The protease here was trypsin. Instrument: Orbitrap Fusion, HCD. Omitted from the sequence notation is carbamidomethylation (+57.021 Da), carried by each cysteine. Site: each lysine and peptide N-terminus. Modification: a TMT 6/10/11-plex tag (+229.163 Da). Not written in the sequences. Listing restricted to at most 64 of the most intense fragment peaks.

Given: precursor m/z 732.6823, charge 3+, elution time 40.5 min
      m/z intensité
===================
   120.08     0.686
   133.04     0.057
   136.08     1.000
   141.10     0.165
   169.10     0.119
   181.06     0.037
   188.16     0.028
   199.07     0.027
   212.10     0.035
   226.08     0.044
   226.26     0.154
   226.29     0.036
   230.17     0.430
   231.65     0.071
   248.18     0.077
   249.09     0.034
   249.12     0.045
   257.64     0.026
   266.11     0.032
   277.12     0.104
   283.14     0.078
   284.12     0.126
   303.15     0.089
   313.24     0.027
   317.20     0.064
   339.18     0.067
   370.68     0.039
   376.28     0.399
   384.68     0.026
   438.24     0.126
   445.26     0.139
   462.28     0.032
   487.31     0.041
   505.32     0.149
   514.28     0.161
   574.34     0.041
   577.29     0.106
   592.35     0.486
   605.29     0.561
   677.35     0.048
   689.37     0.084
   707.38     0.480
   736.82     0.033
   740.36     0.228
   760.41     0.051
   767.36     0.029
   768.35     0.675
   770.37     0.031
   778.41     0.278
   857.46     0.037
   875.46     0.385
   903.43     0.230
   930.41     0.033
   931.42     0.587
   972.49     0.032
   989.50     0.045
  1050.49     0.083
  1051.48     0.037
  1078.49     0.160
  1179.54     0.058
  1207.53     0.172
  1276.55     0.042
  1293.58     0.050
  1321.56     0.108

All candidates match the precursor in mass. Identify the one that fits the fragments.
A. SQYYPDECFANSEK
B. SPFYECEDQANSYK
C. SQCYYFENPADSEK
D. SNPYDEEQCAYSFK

Answer: C
Compare the matched b and y ions: 5 for A, 2 for B, 16 for C and 2 for D.

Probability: 99%
Explained peaks: y_1 at 376.28, y_2 at 505.32, y_3 at 592.35, y_4 at 707.38, y_5 at 778.41, y_6 at 875.46, y_6²⁺ at 438.24, y_7 at 989.50, b_1 at 317.20, b_2 at 445.26, b_3 at 605.29, b_4 at 768.35, b_5 at 931.42, b_6 at 1078.49, b_7 at 1207.53, b_8 at 1321.56, y_2-H2O at 487.31, y_3-H2O at 574.34, y_4-H2O at 689.37, y_5-H2O at 760.41, y_6-H2O at 857.46, y_7-NH3 at 972.49, a_3 at 577.29, a_4 at 740.36, a_5 at 903.43, a_6 at 1050.49, a_8 at 1293.58, internal PA-CO at 141.10, internal PA at 169.10, internal NP at 212.10, internal FE-CO at 249.12, internal FE at 277.12, internal PAD at 284.12, immonium F at 120.08, immonium C(cam) at 133.04, immonium Y at 136.08, tag ion at 230.17